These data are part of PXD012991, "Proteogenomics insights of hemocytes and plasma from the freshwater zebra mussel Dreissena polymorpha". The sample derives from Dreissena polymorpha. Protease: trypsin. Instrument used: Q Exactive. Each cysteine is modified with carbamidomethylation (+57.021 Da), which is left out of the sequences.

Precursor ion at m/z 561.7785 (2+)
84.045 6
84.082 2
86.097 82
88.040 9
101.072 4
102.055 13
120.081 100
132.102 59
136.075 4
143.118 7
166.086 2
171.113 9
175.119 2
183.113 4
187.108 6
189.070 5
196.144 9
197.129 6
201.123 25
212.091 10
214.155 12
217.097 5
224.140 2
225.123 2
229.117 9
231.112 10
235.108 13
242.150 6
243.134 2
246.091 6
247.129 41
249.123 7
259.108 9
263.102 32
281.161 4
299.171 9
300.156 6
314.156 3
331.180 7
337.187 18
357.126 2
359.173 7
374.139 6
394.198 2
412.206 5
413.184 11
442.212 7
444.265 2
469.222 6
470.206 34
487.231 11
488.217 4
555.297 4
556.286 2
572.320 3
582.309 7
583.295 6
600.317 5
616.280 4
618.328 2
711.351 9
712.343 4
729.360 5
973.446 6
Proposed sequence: QIGMGLEFDL (confidence 99%)
PTMs: none | Monoisotopic mass: 1121.5427 Da | Precursor error: -0.2 ppm | Backbone bonds with an ion: 7 of 9 | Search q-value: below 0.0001 | Protein match: Voltage-dependent anion-selective channel protein 2 (DPMN_181893, A0A9D4DEK2) | Measured neutral mass: 1121.542 Da
Fragment ions:
ion	m/z
immonium F	120.081
immonium L/I	86.097
y1+	132.102
y2+	247.129
b5-NH3+	470.206
int FD	263.102
immonium E	102.055
int FD-CO	235.108
a2+	214.155
b4-NH3+	413.184
b5+	487.231
b7-H2O+	711.351
b3+	299.171
immonium D	88.040
int IG	171.113
y2-H2O+	229.117
int IG-CO	143.118
b6-H2O+	582.309
int IGMG	359.173
b5-H2O+	469.222
b2+	242.150
b6-NH3+	583.295
int GMG	246.091
int GLE	300.156
b9-H2O+	973.446
immonium E-H2O	84.045
b7+	729.360
b6+	600.317
int GM	189.070
b3-H2O+	281.161
a1+	101.072
a6+	572.320
y3+	394.198
int LE	243.134
b2-H2O+	224.140
b2-NH3+	225.123